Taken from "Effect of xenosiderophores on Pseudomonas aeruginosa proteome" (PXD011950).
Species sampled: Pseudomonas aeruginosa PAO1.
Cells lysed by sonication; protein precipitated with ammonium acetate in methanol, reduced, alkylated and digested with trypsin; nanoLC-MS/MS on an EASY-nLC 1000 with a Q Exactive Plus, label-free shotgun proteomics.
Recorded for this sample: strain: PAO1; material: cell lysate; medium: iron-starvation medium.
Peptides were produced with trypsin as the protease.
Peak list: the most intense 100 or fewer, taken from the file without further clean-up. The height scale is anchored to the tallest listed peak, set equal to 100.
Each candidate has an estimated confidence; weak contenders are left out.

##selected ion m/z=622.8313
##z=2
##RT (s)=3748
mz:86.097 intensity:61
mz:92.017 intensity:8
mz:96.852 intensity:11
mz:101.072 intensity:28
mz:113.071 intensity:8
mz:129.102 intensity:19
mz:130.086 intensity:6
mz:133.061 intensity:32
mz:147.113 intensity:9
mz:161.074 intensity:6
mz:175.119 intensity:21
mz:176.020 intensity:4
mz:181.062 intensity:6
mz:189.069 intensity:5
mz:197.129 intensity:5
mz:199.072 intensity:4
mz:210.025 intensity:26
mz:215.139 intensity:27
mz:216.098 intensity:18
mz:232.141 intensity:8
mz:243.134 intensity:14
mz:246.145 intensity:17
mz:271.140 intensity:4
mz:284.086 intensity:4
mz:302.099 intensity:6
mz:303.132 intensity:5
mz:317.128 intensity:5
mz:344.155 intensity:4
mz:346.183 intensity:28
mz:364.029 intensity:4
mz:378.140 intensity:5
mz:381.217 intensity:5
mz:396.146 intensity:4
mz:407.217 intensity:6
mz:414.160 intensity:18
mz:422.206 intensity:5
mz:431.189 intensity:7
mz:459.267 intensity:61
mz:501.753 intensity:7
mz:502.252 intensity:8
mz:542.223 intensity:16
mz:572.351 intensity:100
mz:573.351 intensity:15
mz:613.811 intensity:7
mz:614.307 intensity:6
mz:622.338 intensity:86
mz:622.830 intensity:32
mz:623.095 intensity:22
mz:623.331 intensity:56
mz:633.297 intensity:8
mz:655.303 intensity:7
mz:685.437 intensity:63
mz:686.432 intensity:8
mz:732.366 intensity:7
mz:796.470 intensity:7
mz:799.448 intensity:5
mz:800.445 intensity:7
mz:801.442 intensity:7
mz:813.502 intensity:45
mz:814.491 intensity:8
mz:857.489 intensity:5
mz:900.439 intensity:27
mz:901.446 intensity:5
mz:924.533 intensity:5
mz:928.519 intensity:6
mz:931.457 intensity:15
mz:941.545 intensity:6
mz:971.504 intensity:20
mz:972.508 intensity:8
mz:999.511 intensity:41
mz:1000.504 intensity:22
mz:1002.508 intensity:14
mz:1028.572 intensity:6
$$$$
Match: ESSQQIILNGR
Posterior probability: 99%
Modifications: none | Calculated mass: 1243.6521 Da | Precursor error: -3.2 ppm | Backbone bonds with an ion: 9 of 10 | Precursor neutral mass: 1243.648 Da | Order not fixed by the main ion series: E1-S2
Ion assignments: [(175.119, "y1"), (232.141, "y2"), (346.183, "y3"), (459.267, "y4"), (572.351, "y5"), (685.437, "y6"), (813.502, "y7"), (941.545, "y8"), (1028.572, "y9"), (796.470, "y7-NH3"), (924.533, "y8-NH3"), (199.072, "b2-H2O"), (414.160, "b4-H2O"), (542.223, "b5-H2O"), (655.303, "b6-H2O"), (622.830, "prec++"), (216.098, "internal SQ"), (303.132, "internal SSQ"), (344.155, "internal SQQ"), (431.189, "internal SSQQ"), (86.097, "imm(L/I)"), (101.072, "imm(Q)"), (573.351, "y5 isotope")]
Probable co-eluting peptide: GMQAERVQVIN, 2+, precursor 622.83. Ions: y1 133.061, b2 189.069, y2 246.145, b3 317.128, y7 857.489, b8 900.439, y8 928.519